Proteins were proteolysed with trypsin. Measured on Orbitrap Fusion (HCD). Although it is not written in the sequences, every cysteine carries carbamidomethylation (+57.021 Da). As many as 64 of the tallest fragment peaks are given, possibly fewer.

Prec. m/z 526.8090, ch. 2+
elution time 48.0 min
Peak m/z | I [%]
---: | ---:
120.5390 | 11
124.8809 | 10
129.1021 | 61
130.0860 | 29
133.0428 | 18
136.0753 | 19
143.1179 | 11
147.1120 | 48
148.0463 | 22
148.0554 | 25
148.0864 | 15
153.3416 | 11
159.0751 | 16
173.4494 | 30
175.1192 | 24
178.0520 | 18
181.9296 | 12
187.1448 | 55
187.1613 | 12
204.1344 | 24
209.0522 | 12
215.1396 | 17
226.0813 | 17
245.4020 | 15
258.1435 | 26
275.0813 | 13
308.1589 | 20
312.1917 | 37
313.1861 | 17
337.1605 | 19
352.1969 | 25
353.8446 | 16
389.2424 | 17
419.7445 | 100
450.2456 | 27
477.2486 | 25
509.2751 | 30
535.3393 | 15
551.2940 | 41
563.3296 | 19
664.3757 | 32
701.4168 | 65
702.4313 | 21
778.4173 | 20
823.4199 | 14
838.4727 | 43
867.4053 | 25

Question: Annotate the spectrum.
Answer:
  147.1120 y1
  389.2424 y3
  701.4168 y6
  838.4727 y7
  419.7445 y7^2
  215.1396 b2
  352.1969 b3
  551.2940 b5
  664.3757 b6
  129.1021 y1-H2O
  130.0860 y1-NH3
  258.1435 y2-H2O
  187.1448 a2
  313.1861 internal-AQI
  337.1605 internal-HAQ
  450.2456 internal-LHAQ

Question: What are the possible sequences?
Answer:
1. TLHAQIIEK [98%]

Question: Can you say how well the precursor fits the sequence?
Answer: That is an error of +0.8 ppm, since the calculated m/z is 526.8086.